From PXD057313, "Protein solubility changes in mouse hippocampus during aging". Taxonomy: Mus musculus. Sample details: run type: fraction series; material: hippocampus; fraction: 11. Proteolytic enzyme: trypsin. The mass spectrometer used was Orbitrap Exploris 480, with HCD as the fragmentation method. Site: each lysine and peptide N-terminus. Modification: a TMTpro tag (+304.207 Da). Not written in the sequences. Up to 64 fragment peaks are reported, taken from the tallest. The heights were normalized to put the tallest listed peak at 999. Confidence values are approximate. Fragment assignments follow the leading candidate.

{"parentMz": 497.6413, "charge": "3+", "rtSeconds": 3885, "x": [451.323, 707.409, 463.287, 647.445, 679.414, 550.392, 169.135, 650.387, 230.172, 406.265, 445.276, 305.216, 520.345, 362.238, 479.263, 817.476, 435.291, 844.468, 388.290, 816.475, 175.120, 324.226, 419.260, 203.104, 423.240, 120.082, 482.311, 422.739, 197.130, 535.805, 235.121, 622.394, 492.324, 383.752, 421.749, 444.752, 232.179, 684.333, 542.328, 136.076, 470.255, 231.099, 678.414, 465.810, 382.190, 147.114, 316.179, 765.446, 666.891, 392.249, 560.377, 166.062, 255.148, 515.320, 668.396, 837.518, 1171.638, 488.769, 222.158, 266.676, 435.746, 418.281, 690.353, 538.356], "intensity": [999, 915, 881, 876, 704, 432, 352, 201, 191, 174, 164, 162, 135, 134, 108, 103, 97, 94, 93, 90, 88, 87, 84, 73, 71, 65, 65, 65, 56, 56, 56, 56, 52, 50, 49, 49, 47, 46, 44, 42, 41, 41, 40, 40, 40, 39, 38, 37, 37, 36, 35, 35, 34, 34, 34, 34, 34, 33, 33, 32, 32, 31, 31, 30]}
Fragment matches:
  451.323 y1
  707.409 b4
  463.287 b2
  647.445 y3
  679.414 a4
  550.392 y2
  169.135 int PV-CO
  445.276 b2-H2O
  305.216 intact tag
  362.238 b1
  435.291 a2
  844.468 b5
  816.475 a5
  324.226 y3^2
  120.082 immonium F
  422.739 b5^2
  197.130 int PV
  235.121 int HP
  542.328 b3-H2O
  382.190 int PFH
Interpretation: GTPFHPVK, probability 98%
Formula: C58[13C]14H113N13[15N]4O16 | Mass error: +7.9 ppm | Share of listed intensity explained: 70% | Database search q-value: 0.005 | Organism: Mus musculus | Precursor neutral mass: 1489.902 Da | Order not shown by the fragments: P3-F4